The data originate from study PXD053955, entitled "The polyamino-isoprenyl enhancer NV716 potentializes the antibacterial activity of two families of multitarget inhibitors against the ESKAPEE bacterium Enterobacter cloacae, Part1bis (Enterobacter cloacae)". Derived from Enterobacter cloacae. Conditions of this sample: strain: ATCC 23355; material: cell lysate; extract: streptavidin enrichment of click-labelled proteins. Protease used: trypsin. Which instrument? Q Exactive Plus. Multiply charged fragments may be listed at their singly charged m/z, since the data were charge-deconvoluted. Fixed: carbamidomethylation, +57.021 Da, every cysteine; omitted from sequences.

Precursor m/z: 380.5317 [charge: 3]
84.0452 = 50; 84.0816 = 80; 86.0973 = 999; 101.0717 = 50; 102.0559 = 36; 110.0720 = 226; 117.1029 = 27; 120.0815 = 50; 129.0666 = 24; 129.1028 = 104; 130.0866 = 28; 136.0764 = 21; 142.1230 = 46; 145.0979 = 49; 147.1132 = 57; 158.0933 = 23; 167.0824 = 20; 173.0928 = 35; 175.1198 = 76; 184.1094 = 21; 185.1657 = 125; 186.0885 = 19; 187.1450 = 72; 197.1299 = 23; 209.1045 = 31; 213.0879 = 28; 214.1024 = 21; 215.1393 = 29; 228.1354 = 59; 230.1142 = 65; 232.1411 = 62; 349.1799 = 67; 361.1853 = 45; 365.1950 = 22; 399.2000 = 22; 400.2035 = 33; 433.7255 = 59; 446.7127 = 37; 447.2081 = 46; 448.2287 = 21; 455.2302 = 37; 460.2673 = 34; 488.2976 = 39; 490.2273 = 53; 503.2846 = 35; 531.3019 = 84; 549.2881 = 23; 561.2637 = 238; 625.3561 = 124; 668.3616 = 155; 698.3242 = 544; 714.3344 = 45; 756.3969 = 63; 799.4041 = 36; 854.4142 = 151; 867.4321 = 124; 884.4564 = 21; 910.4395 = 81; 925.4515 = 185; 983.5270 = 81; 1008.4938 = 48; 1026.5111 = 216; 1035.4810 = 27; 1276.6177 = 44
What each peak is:
mz,ion
175.1198,y1 +R
232.1411,y2 +G
361.1853,y3 +E
490.2273,y4 +E
561.2637,y5 +A
698.3242,y6 +H
399.2000,y7^2+ +V
854.4142,y8 +G
925.4515,y9 +A
215.1393,b2 +IT
158.0933,y1-17
1008.4938,y10-18
197.1299,b2-18
187.1450,a2
101.0717,int. AG-28
129.0666,int. AG
145.0979,int. TA-28
173.0928,int. TA
209.1045,int. HA
228.1354,int. AGV
230.1142,int. TAG
365.1950,int. AGVH
84.0452,imm(E-18)
86.0973,imm(L/I)
102.0559,imm(E)
110.0720,imm(H)
Match: ITAGVHAEEGR
Reliability: confident
Mods: none; Order not shown by the fragments: I1-T2